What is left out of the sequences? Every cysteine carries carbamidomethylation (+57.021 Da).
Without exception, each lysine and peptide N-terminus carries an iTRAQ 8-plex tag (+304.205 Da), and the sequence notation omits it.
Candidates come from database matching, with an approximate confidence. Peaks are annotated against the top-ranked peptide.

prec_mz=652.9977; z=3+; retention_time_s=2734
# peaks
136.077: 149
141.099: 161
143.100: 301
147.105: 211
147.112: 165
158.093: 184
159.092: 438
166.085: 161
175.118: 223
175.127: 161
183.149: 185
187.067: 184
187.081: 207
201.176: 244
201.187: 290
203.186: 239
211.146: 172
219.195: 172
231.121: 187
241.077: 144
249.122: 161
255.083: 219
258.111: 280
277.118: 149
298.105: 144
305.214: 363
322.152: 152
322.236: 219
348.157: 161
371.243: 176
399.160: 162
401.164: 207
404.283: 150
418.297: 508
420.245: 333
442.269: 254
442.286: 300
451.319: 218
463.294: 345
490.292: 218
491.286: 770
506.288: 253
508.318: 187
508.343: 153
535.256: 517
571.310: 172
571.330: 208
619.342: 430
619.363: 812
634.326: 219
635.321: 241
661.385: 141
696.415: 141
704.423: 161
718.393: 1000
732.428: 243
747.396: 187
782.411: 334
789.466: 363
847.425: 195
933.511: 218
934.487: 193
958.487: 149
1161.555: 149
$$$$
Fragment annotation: y1 at 175.118, y2 at 322.152, y5 at 635.321, b1 at 491.286, b2 at 619.342, b3 at 732.428, b4 at 789.466, y1-17 at 158.093, y7-64 at 847.425, a1 at 463.294, a3 at 704.423, immonium W at 159.092
Hits:
1. WQIGEQEFEALM(ox)R | 99%
Error: -0.3 ppm
Intensity explained: 23%
Protein: Class II aldolase/adducin N-terminal domain-containing protein (ADD1, A0ABI7ZVS1)
Residues: 370-382
Taxon: Felis catus
Order taken from the database: E5-F8, E9-L11

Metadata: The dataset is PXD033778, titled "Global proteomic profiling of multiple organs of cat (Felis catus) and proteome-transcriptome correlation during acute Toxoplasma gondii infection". The analysed material came from Felis catus. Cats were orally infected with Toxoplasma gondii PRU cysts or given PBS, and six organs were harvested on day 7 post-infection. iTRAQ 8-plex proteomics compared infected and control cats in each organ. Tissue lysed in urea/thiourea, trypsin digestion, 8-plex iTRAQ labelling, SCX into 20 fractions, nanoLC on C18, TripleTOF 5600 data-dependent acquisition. Conditions of this sample: time: 7 days post-infection. The peptides come from proteins digested with trypsin. For these measurements the instrument was TripleTOF 5600.